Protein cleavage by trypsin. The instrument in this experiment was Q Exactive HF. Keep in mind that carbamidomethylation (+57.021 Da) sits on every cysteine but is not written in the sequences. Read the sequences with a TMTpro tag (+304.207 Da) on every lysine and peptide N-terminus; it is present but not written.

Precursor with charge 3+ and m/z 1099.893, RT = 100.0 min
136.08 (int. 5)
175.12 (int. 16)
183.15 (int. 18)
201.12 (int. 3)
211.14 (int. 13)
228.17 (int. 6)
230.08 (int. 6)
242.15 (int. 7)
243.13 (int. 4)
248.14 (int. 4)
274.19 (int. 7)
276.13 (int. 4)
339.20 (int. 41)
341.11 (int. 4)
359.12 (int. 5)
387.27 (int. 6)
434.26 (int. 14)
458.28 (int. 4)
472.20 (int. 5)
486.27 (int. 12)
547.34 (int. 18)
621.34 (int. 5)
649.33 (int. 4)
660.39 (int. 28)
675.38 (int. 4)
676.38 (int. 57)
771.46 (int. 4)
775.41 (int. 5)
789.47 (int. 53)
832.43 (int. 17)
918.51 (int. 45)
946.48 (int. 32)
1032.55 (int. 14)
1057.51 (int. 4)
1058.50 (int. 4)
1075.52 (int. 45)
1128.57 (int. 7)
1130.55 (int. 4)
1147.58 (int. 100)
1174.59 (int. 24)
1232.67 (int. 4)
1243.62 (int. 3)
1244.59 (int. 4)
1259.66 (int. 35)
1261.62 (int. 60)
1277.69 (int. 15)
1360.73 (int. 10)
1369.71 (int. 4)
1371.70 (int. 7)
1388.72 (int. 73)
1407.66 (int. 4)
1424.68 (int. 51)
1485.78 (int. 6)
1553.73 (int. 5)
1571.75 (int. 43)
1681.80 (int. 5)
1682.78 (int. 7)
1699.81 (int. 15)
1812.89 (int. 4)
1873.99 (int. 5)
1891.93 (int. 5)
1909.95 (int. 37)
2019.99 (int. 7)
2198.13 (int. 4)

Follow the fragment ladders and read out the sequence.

Precursor neutral mass is 3296.657 Da (m/z 1099.893, charge state 3+).

y series, read from the C-terminus, starting from water plus a proton (19.018):
y1 175.12: +156.10 = R
y2 274.19: +99.07 = V
y3 387.27: +113.08 = L/I
y5 660.39: +273.12 = a gap that may be C(+57.02) + L/I, or S + W (this step gives no order)
y6 775.41: +115.02 = D
y7 832.43: +57.02 = G
y8 946.48: +114.05 = N
y9 1075.52: +129.04 = E
y10 1174.59: +99.07 = V
y11 1261.62: +87.03 = S
y12 1424.68: +163.06 = Y
y13 1571.75: +147.07 = F
y14 1699.81: +128.06 = Q
y15 1812.89: +113.08 = L/I
y16 1909.95: +97.06 = P
Gap between the last y ion and the whole peptide (MH+): 1387.71 = a gap, left open

b series (read from the N-terminus; start 1.007, a proton):
b1 434.26: +433.25 = E with the terminal +304.21
b2 547.34: +113.08 = L/I
b3 676.38: +129.04 = E
b4 789.47: +113.09 = L/I
b5 918.51: +129.04 = E
b6 1032.55: +114.04 = N
b7 1147.58: +115.03 = D
b9 1388.72: +241.14 = a gap that may be L/I + Q (this step gives no order)
b10 1485.78: +97.06 = P
b? 1873.99: +388.21 = a gap, left open

Combined: ELELEND<241.14>PLQFYSVENGD<273.12>LVR. These steps give only the mass of each gap. Leu and Ile weigh the same, so both are written L.

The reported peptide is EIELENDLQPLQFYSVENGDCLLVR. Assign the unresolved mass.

Gap 241.14 -> LQ (241.143)
Gap 273.12 -> C(cam)L (273.115)
The whole peptide comes to 3296.656 Da, against 3296.657 measured.

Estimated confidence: 99%
Peak identities: 175.12: y(1), 274.19: y(2), 387.27: y(3), 660.39: y(5), 775.41: y(6), 832.43: y(7), 946.48: y(8), 1075.52: y(9), 1174.59: y(10), 1261.62: y(11), 1424.68: y(12), 1571.75: y(13), 1699.81: y(14), 1812.89: y(15), 1909.95: y(16), 434.26: b(1), 547.34: b(2), 676.38: b(3), 789.47: b(4), 918.51: b(5), 1032.55: b(6), 1147.58: b(7), 1388.72: b(9), 1485.78: b(10), 1873.99: b(13), 1057.51: y(9)-H2O, 1058.50: y(9)-NH3, 1244.59: y(11)-NH3, 1407.66: y(12)-NH3, 1681.80: y(14)-H2O, 1682.78: y(14)-NH3, 1891.93: y(16)-H2O, 771.46: b(4)-H2O, 1130.55: b(7)-NH3, 1371.70: b(9)-NH3, 1360.73: a(9), 183.15: internal-PL-CO, 211.14: internal-PL, 230.08: internal-ND, 242.15: internal-LQ, 243.13: internal-IE, 248.14: internal-QF-CO, 276.13: internal-QF, 339.20: internal-LQP, 341.11: internal-END-H2O, 359.12: internal-END, 472.20: internal-LEND, 486.27: internal-PLQF, 649.33: internal-PLQFY, 136.08: immonium Y